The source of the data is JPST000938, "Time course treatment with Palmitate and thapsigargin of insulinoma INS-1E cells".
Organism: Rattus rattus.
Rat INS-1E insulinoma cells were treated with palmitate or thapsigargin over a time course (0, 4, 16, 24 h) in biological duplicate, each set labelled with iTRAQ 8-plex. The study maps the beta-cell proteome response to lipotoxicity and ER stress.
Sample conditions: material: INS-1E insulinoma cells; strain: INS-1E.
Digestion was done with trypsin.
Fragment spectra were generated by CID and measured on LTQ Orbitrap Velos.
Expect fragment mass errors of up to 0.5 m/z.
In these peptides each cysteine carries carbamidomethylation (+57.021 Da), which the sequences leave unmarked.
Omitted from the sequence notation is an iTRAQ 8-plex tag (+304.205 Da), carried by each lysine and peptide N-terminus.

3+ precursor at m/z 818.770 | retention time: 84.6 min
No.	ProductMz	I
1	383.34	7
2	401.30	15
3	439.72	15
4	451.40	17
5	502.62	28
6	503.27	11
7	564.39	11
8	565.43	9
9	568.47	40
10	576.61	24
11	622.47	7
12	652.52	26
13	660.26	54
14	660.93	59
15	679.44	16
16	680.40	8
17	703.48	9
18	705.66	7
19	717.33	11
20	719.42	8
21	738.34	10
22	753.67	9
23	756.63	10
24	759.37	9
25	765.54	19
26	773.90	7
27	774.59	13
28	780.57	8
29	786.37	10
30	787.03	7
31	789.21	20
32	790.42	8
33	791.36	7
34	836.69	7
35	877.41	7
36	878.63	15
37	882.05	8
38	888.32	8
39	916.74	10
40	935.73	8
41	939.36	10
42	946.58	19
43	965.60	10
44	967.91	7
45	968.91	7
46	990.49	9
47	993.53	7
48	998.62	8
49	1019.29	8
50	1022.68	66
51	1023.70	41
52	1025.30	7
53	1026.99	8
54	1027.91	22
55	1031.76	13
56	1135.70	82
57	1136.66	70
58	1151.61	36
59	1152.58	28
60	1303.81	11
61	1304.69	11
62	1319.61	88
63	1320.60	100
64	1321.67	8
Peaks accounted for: 401.30 y3; 564.39 y4; 568.47 b8++; 576.61 y9++; 652.52 b3 or b10++; 660.26 y11++; 679.44 y5; 680.40 y5 13C; 717.33 y12++; 765.54 b4; 789.21 y14++; 836.69 y15-H2O++; 878.63 b5; 965.60 b6; 1022.68 b7; 1023.70 b7 13C; 1027.91 b16++; 1135.70 b8; 1136.66 b8 13C; 1151.61 y9; 1152.58 y9 13C; 1303.81 b10; 1319.61 y11
Proposed peptide: SLM(+15.99)ILSGLPAPDFIDYPER - 99%
Modifications: oxidation on M3
Bond coverage: 9 of 18
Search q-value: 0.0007
Protein: RING-type E3 ubiquitin transferase (Mid2, A0A0G2JWJ3)
Residues whose order the peaks leave open: S1-I4, P9-A10, P11-I14, P17-R19